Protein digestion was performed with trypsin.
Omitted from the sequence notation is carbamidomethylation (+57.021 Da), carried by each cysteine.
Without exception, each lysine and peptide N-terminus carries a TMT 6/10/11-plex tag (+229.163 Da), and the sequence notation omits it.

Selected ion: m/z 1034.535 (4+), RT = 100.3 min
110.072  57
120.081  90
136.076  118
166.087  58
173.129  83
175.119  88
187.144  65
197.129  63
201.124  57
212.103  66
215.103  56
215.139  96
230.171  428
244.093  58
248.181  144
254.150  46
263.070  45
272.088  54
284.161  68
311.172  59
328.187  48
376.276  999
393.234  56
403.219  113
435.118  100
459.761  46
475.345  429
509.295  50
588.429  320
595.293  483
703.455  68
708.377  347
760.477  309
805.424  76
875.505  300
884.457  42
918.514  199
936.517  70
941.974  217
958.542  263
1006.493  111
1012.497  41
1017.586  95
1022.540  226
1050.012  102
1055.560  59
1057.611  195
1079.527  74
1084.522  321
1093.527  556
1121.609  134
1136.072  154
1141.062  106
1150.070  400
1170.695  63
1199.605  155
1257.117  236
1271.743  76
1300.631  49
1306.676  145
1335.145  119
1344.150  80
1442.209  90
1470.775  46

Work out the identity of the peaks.
y1 = 376.276 | y2 = 475.345 | y3 = 588.429 | y4 = 703.455 | y5 = 760.477 | y6 = 875.505 | y7 = 1022.540 | y8 = 1121.609 | b1 = 393.234 | b3 = 595.293 | b4 = 708.377 | b5 = 805.424 | b6 = 918.514 | b7 = 1017.586 | b10 = 1306.676 | b14^2 = 884.457 | b15^2 = 941.974 | b16^2 = 1006.493 | b17^2 = 1050.012 | b18^2 = 1093.527 | b19^2 = 1150.070 | b20^2 = 1199.605 | b21^2 = 1257.117 | b22^2 = 1300.631 | b23^2 = 1344.150 | y7-CH4SO = 958.542 | y8-CH4SO = 1057.611 | y9-CH4SO = 1170.695 | y10-CH4SO = 1271.743 | b18-H2O^2 = 1084.522 | b19-H2O^2 = 1141.062 | b23-H2O^2 = 1335.145 | b25-H2O^2 = 1442.209 | internal SI-CO = 173.129 | internal LT-CO = 187.144 | internal LT-H2O = 197.129 | internal SI = 201.124 | internal VD = 215.103 | internal LT = 215.139 | internal M[Oxidation]D = 263.070 | internal IVD = 328.187 | internal M[Oxidation]DGD = 435.118 | imm. F = 120.081 | imm. Y = 136.076 | whole tag = 230.171

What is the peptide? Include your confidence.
{"YSDLPLVSSDFRGTDESSIVDSSLTLVM[Oxidation]DGDLVK": 0.99}

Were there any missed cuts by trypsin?
It contains 1, located after R12.

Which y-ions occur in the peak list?
y1, y2, y3, y4, y5, y6, y7 and y8.

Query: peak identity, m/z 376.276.
The m/z 376.276 peak is y1, meaning the last residue (K), charge 1+.